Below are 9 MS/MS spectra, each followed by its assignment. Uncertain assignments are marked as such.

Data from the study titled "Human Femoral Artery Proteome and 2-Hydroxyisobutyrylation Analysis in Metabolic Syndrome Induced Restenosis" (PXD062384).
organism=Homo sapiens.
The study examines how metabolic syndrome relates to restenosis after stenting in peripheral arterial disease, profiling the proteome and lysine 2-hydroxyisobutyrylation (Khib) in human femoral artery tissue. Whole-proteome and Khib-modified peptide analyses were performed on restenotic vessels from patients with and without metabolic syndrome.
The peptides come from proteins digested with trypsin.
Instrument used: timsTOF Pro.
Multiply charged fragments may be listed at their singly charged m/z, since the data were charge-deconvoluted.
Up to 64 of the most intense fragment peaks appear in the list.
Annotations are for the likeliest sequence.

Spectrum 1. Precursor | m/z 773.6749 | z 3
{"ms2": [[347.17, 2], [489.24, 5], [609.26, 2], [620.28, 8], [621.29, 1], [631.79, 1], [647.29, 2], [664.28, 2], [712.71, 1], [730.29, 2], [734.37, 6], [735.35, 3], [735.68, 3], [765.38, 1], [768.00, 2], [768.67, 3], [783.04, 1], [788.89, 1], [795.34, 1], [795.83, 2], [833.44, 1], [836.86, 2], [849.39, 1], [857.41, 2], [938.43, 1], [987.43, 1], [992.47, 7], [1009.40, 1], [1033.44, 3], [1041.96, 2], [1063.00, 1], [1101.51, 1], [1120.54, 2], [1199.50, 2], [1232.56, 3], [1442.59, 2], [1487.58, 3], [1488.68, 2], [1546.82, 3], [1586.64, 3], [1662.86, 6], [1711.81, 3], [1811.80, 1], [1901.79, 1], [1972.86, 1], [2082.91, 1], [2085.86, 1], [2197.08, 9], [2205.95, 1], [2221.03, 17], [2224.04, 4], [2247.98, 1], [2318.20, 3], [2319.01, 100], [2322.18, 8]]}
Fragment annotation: 489.24: y(4), 620.28: y(5) +M, 992.47: y(8) +C[+57.0215]VI, 1120.54: y(9) +Q, 836.86: y(13)^2+, 1972.86: y(15) +YH, 2247.98: y(17) +FQ, 347.17: b(3) +AFQ, 647.29: b(5) +YH, 1199.50: b(9), 664.28: b(10)^2+ +Q, 1487.58: b(11) +C[+57.0215], 1586.64: b(12) +V, 1901.79: b(15) +IMA, 1711.81: y(14)-H3PO4, 2082.91: y(16)-H2O, 1041.96: y(16)-H2O^2+, 1101.51: b(9)-H3PO4, 1488.68: b(12)-H3PO4, 768.00: p-NH3^3+, 2319.01: p
Assignment: AFQYHS[+79.9663]KEQQC[+57.0215]VIMAENR - 0.95
Backbone bonds with an ion: 10 of 17; Order not shown by the fragments: F2-Q3, Y4-H5, S6-Q9, E16-R18

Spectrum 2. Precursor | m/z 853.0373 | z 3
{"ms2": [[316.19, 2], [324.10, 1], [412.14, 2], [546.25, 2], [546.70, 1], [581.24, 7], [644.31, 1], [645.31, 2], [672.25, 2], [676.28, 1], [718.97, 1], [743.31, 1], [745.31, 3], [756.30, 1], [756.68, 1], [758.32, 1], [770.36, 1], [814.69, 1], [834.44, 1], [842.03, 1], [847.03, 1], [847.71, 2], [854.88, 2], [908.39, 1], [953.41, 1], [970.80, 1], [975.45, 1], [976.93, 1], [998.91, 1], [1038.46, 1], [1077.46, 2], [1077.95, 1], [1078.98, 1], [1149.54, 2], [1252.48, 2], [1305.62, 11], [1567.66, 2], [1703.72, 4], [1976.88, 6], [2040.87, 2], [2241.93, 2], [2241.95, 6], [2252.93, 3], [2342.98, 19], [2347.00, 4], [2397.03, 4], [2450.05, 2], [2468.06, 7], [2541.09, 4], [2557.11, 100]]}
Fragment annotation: 581.24: y(5), 1703.72: y(14), 2040.87: y(17) +HAE, 1077.95: y(19)^2+ +GG, 2241.93: y(20) +S, 2342.98: y(21) +T, 316.19: b(3) +TLT, 1305.62: b(13), 1976.88: b(18), 2397.03: b(21) +PC[+57.0215]Y, 2468.06: b(22) +A, 644.31: b(13)-H2O^2+, 854.88: b(16)-NH3^2+, 2450.05: b(22)-H2O, 847.03: p-H2O^3+, 2557.11: p, 412.14: int(C[+57.0215]NH)
Assignment: TLTSGGHAEHEGKPYC[+57.0215]NHPC[+57.0215]YAA - 0.90
Backbone bonds with an ion: 9 of 22; Order not shown by the fragments: T1-L2, H7-E9, H10-K13, P14-H18, P19-Y21

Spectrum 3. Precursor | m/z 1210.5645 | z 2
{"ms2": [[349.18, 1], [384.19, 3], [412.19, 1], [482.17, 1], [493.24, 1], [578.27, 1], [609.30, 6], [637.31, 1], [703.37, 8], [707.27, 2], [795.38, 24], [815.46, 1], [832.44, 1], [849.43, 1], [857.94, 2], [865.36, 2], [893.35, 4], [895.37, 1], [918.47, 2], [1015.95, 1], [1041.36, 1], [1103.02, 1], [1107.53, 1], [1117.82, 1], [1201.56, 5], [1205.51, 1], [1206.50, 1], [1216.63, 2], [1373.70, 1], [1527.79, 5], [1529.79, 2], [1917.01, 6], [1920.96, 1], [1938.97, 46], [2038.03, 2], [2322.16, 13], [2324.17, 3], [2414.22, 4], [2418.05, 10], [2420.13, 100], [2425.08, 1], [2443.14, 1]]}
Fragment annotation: 349.18: y(3) +SSR, 493.24: y(5) +SG, 703.37: y(7) +PL, 918.47: y(9) +SQ, 1373.70: y(14), 1527.79: y(16) +PG, 1938.97: y(20), 2038.03: y(21) +V, 482.17: b(4), 707.27: b(7) +PGA, 893.35: b(8) +W, 1205.51: b(12), 1920.96: y(20)-H2O, 384.19: b(4)-H3PO4, 609.30: b(7)-H3PO4, 795.38: b(8)-H3PO4, 1107.53: b(12)-H3PO4, 865.36: a(8), 1201.56: p-H2O^2+, 2420.13: p, 1206.50: b(12) M+1
Assignment: S[+79.9663]QSVPGAWPGASPLSSQPLSGSSR - 0.60; SQS[+79.9663]VPGAWPGASPLSSQPLSGSSR - 0.30
Localization is not certain.

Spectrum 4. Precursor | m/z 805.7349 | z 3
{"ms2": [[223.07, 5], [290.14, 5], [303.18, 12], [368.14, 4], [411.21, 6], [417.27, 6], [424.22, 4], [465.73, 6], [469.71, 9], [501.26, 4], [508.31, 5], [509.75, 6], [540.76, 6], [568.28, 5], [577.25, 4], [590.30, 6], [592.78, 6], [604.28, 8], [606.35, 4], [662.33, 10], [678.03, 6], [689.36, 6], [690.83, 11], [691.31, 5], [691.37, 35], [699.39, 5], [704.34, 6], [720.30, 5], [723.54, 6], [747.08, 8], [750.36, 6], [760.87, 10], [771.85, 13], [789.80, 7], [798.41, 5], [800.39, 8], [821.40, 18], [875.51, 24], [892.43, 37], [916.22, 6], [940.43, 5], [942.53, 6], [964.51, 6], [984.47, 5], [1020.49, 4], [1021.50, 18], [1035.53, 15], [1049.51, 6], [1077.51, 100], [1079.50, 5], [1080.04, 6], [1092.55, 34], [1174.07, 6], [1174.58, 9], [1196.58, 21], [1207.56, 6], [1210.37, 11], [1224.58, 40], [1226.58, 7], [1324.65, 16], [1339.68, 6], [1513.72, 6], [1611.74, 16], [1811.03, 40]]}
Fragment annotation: 303.18: y(2) +QR, 691.37: y(6), 875.51: y(8) +AL, 1035.53: y(9) +C[+57.0215], 1092.55: y(10) +G, 750.36: b(6), 821.40: b(7) +A, 411.21: b(7)^2+, 892.43: b(8) +A, 1020.49: b(9) +Q, 1077.51: b(10) +G, 1224.58: b(11) +F, 662.33: b(12)^2+ +V, 690.83: b(13)^2+ +G, 1611.74: b(15) +C[+57.0215]A, 509.75: y(9)-NH3^2+, 1174.58: y(11)-NH3, 689.36: y(13)-H2O^2+, 1207.56: b(11)-NH3, 604.28: b(11)-NH3^2+
Assignment: [+26.0157]-FLHNPDAAQGFVGC[+57.0215]ALSSTIQR - 0.55

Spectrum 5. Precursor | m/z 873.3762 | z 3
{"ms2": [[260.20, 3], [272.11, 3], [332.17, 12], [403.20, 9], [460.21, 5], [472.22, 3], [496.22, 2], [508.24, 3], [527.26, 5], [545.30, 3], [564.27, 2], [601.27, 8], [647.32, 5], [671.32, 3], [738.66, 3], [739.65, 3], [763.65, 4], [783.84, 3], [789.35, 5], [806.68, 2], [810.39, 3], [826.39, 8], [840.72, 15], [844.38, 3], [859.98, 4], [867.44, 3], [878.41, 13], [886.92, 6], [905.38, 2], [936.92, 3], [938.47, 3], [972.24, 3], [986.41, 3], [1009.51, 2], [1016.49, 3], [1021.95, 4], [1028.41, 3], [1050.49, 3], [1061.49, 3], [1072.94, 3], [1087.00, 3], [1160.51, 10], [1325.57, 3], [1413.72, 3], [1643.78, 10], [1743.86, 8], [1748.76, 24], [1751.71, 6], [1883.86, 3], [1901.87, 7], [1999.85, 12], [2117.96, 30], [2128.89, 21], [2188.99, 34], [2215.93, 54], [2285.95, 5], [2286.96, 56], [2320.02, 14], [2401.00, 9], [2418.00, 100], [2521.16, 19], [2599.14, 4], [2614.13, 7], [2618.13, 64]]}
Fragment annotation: 260.20: y(2) +IK, 647.32: y(5) +EEE, 810.39: y(6) +Y, 527.26: y(8)^2+ +DK, 1999.85: y(15), 2128.89: y(16) +E, 2215.93: y(17) +S, 2286.96: y(18) +A, 2418.00: y(19) +M, 332.17: b(3) +SLM, 403.20: b(4) +A, 986.41: b(16)^2+, 1643.78: y(13)-H3PO4, 886.92: y(14)-H3PO4^2+, 1901.87: y(15)-H3PO4, 2117.96: y(17)-H3PO4, 2188.99: y(18)-H3PO4, 2320.02: y(19)-H3PO4, 2401.00: y(19)-NH3, 1160.51: y(19)-H3PO4^2+, 472.22: b(5)-H2O, 601.27: b(6)-H2O, 840.72: p-H3PO4^3+, 2618.13: p
Assignment: SLMASEEEYS[+79.9663]TKEDKYEEEIK - 0.60; SLMASEEEYST[+79.9663]KEDKYEEEIK - 0.35
Localization is not certain.

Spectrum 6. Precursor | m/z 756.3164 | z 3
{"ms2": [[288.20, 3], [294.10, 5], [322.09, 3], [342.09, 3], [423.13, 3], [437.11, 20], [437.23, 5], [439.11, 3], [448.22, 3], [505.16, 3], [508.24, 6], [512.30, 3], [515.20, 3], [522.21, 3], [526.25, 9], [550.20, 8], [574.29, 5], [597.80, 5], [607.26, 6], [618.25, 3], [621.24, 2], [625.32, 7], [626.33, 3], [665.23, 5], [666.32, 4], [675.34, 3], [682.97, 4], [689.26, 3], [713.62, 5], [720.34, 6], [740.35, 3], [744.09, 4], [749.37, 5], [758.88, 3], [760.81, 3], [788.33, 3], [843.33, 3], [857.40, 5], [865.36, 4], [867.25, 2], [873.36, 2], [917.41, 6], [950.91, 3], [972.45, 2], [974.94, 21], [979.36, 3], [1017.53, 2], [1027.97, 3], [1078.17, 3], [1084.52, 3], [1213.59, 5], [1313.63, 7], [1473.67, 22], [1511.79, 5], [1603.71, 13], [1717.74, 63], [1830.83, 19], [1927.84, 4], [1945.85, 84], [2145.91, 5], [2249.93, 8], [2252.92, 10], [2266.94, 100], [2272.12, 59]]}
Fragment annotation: 607.26: y(5), 720.34: y(6) +L, 857.40: y(7) +H, 1084.52: y(9) +VQ, 1313.63: y(11) +TQ, 1473.67: y(12) +C[+57.0215], 1717.74: y(14) +DE, 1830.83: y(15) +I, 1945.85: y(16) +D, 322.09: b(2) +C[+119.0041]V, 437.11: b(3) +D, 550.20: b(4) +I, 665.23: b(5) +D, 597.80: y(10)-H2O^2+, 1927.84: y(16)-H2O, 294.10: a(2), 522.21: a(4), 2266.94: p
Assignment: C[+119.0041]VDIDEC[+57.0215]TQVQHLC[+57.0215]SQGR - 0.85
Backbone bonds with an ion: 10 of 17; Order not shown by the fragments: C1-V2, T8-Q9, V10-Q11, C14-R18

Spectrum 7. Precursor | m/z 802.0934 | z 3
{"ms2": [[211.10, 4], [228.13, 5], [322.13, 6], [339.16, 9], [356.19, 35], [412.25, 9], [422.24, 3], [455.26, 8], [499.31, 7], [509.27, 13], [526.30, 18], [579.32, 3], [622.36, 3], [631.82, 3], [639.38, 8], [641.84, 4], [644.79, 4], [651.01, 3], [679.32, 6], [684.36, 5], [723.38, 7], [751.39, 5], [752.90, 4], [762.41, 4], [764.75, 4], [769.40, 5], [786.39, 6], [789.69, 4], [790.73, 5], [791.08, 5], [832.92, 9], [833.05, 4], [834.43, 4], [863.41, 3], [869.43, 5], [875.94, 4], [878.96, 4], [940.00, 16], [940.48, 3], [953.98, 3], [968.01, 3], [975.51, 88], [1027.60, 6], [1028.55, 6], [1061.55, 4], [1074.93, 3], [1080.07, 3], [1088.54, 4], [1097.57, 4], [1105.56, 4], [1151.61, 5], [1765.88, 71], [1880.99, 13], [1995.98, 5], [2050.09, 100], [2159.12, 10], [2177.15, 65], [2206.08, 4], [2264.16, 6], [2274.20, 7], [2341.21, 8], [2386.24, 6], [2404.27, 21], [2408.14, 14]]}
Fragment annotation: 579.32: y(5), 832.92: y(15)^2+, 1765.88: y(16) +T, 940.00: y(17)^2+ +L, 975.51: y(18)^2+ +A, 2177.15: y(20) +QV, 228.13: b(2) +NL, 356.19: b(3) +Q, 455.26: b(4) +V, 526.30: b(5) +A, 639.38: b(6) +L, 2159.12: b(20), 1080.07: b(20)^2+, 1088.54: y(10)-H2O, 339.16: b(3)-NH3, 509.27: b(5)-NH3, 622.36: b(6)-NH3, 762.41: b(14)-NH3^2+, 2404.27: p, 412.25: int(LQVA)
Assignment: NLQVALTSKQQSLET[-18.0106]AMSFVAR - 0.15; NLQVALTSKQQS[-18.0106]LETAMSFVAR - 0.10; NLQVALTS[-18.0106]KQQSLETAMSFVAR - 0.10
Localization is not certain.

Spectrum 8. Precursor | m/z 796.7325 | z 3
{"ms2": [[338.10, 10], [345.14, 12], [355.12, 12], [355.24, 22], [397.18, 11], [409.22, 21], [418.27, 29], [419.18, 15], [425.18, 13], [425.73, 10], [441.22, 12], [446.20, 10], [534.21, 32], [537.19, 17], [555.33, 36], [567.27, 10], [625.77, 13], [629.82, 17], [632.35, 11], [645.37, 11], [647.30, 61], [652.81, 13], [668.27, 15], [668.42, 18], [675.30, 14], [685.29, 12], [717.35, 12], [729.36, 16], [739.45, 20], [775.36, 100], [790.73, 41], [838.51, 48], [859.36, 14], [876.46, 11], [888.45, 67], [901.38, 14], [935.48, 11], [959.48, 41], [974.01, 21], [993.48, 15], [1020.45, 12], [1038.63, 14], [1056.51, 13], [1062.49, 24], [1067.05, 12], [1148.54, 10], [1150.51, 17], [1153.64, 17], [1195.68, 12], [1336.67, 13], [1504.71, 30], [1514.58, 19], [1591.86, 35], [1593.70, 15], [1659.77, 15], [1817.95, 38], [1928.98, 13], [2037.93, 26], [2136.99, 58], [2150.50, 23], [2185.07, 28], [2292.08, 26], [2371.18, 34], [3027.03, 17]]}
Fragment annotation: 418.27: y(4), 555.33: y(5) +H, 668.42: y(6) +L, 739.45: y(7) +A, 838.51: y(8) +V, 1038.63: y(10) +TV, 1153.64: y(11) +D, 1817.95: y(18), 685.29: b(7), 632.35: y(12)-H2O^2+, 1928.98: y(19)-NH3, 355.12: b(3)-NH3, 425.18: b(4)-H2O, 668.27: b(7)-NH3, 901.38: b(9)-H2O, 2136.99: b(21)-H2O, 790.73: p-H2O^3+, 345.14: int(TQD), 409.22: int(HALS)
Assignment: QQN[+0.9840]AQGGFSSTQDTVVALHALSK - 0.50; QQ[+0.9840]NAQGGFSSTQDTVVALHALSK - 0.25; QQNAQ[+0.9840]GGFSSTQDTVVALHALSK - 0.10
Localization is not certain.

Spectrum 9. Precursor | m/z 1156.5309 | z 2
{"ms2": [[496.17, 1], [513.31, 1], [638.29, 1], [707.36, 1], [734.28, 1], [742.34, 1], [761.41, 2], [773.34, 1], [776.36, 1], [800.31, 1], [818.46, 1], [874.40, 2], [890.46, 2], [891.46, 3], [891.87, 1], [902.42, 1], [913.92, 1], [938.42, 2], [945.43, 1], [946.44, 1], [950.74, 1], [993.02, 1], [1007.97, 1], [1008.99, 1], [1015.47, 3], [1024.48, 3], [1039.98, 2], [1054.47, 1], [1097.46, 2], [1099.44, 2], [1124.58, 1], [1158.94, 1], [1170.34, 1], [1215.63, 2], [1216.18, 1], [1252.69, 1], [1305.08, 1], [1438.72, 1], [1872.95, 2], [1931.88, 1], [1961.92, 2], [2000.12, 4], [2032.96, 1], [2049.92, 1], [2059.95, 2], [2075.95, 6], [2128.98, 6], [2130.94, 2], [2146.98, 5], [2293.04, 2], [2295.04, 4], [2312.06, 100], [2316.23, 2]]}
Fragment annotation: 638.29: y(6), 1097.46: y(10), 761.41: b(6), 890.46: b(7) +E, 1215.63: b(10) +PLD, 945.43: b(17)^2+, 2075.95: b(18) +W, 2146.98: b(19) +A, 1054.47: y(19)-H2O^2+, 2128.98: b(19)-H2O, 2312.06: p
Assignment: WPNLIHEPLDQGNC[+57.0215]AGSWAF - 0.90
Backbone bonds with an ion: 7 of 19; Order not shown by the fragments: W1-H6, P8-D10, Q11-C14, A15-S17